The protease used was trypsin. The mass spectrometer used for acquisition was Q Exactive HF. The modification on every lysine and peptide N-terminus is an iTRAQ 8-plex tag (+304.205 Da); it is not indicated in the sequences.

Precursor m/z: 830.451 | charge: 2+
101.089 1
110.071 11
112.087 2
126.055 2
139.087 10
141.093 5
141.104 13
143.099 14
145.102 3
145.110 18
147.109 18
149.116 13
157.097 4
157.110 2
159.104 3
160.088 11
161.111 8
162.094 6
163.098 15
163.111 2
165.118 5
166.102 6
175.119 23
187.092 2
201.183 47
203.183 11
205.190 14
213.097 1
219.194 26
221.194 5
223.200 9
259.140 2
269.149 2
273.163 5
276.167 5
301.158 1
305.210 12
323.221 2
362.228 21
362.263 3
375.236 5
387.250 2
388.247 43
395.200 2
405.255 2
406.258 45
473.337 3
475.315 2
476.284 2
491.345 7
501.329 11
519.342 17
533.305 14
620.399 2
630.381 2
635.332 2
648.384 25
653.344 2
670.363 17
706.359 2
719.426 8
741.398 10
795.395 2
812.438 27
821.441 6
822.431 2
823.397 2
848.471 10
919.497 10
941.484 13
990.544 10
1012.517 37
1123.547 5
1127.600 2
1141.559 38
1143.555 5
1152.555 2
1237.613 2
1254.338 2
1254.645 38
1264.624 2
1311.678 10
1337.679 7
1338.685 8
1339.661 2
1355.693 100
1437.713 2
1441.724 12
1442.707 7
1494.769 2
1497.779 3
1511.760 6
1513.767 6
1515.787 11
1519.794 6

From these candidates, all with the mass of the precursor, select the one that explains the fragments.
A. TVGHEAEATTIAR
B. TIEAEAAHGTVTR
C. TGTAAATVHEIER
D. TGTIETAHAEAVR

B; TIEAEAAHGTVTR. Matching b and y ions: 3 for A, 20 for B, 3 for C and 3 for D.

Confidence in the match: 0.99
Ions assigned: [(110.071, "Imm-H"), (112.087, "Imm-R-NH3"), (157.110, "y1-H2O"), (175.119, "y1"), (259.140, "y2-NH3"), (276.167, "y2"), (305.210, "cleaved tag"), (375.236, "y3"), (406.258, "b1"), (476.284, "y4"), (491.345, "a2"), (501.329, "b2-H2O"), (519.342, "b2"), (533.305, "y5"), (620.399, "a3"), (630.381, "b3-H2O"), (648.384, "b3"), (653.344, "y6-NH3"), (670.363, "y6"), (719.426, "b4"), (741.398, "y7"), (812.438, "y8"), (821.441, "parent-H2O²⁺"), (848.471, "b5"), (919.497, "b6"), (941.484, "y9"), (990.544, "b7"), (1012.517, "y10"), (1123.547, "y11-H2O"), (1127.600, "b8"), (1141.559, "y11"), (1237.613, "y12-NH3"), (1254.645, "y12")]